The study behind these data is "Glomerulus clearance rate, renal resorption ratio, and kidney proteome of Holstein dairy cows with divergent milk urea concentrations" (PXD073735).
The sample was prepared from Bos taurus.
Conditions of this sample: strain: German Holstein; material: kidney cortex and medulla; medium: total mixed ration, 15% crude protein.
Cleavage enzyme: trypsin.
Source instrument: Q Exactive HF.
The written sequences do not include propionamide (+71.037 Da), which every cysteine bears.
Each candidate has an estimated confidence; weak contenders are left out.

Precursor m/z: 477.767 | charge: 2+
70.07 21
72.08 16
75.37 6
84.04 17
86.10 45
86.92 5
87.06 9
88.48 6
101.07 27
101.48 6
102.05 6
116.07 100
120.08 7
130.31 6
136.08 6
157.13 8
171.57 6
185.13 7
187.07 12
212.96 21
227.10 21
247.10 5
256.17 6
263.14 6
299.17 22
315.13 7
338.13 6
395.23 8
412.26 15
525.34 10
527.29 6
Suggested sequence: LANLLGEQP, 0.99
Modifications: none | Molecular formula: C42H71N11O14 | Calculated mass: 953.5182 Da | Matched intensity: 75% | Protein's organism: Bos taurus | Order not shown by the fragments: L1-A2, G6-Q8
Assignments:
70.07 21 imm(P)
72.08 16 n/a
75.37 6 n/a
84.04 17 imm(E-H2O)
86.10 45 imm(L/I)
86.92 5 n/a
87.06 9 imm(N)
88.48 6 n/a
101.07 27 imm(Q)
101.48 6 n/a
102.05 6 imm(E)
116.07 100 y(1)
120.08 7 n/a
130.31 6 n/a
136.08 6 n/a
157.13 8 a(2)
171.57 6 n/a
185.13 7 b(2)
187.07 12 GE internal
212.96 21 n/a
227.10 21 y(2)-NH3
247.10 5 n/a
256.17 6 n/a
263.14 6 n/a
299.17 22 b(3)
315.13 7 GEQ internal
338.13 6 n/a
395.23 8 b(4)-NH3
412.26 15 b(4)
525.34 10 b(5)
527.29 6 n/a